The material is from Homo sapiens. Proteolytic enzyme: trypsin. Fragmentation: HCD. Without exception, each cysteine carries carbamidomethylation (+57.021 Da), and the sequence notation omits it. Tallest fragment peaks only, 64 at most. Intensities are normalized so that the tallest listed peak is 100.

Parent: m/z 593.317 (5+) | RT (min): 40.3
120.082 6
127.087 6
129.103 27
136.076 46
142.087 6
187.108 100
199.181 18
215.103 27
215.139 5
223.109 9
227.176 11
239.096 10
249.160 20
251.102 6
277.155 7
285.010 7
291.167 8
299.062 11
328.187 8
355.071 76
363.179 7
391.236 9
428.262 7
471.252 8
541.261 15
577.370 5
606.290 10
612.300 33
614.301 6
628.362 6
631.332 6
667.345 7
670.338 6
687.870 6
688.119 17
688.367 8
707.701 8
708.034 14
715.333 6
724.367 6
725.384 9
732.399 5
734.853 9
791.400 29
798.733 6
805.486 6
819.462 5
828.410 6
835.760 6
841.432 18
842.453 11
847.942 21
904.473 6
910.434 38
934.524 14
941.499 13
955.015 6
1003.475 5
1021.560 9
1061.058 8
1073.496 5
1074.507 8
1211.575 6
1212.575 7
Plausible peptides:
1) DVIIKSDAPDTLLLEKHADYIASYGSK - very high, 99%
PTMs: none | Chemical formula: C133H212N32O44 | Protein match: Geranylgeranyl transferase type-2 subunit beta (RABGGTB, P53611) | Observed mass: 2961.549 Da
Fragment assignments: 291.167 -> y3 | 541.261 -> y5 | 612.300 -> y6 | 725.384 -> y7 | 1003.475 -> y9 | 1074.507 -> y10 | 1211.575 -> y11 | 606.290 -> y11^2 | 670.338 -> y12^2 | 734.853 -> y13^2 | 791.400 -> y14^2 | 847.942 -> y15^2 | 955.015 -> y17^2 | 707.701 -> y19^3 | 798.733 -> y22^3 | 841.432 -> y23^3 | 215.103 -> b2 | 328.187 -> b3 | 129.103 -> y1-H2O | 187.108 -> a2 | 199.181 -> internal II-CO | 215.139 -> internal TL | 223.109 -> internal SY-CO | 227.176 -> internal II | 249.160 -> internal YI-CO | 251.102 -> internal SY | 277.155 -> internal YI | 136.076 -> Y immonium | 708.034 -> y19^3 isotope | 1212.575 -> y11 isotope